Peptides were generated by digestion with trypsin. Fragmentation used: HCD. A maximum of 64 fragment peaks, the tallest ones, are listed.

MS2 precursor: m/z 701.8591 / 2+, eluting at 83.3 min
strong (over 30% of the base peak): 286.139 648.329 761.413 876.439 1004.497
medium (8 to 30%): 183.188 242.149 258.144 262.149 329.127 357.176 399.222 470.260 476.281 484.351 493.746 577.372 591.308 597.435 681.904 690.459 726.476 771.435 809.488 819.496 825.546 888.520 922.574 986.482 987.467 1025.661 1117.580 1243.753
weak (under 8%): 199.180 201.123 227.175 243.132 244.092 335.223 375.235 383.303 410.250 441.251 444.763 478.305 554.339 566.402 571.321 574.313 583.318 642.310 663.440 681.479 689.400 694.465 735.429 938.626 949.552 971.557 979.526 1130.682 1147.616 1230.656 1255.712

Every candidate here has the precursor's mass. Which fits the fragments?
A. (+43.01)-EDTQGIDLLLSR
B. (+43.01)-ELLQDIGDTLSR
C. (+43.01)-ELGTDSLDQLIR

Option B.

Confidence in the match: 0.99
Ion assignments:
LL-CO internal: 199.180
LS internal: 201.123
LL internal: 227.175
LQ internal: 242.149
QD internal: 244.092
a2: 258.144
y2: 262.149
b2: 286.139
LQD internal: 357.176
y3: 375.235
b3: 399.222
LLQD internal: 470.260
y4: 476.281
y9-H2O^2: 493.746
y5: 591.308
b5: 642.310
y6: 648.329
y7: 761.413
y8: 876.439
y9-H2O: 986.482
y9-NH3: 987.467
y9: 1004.497
y10: 1117.580
y11: 1230.656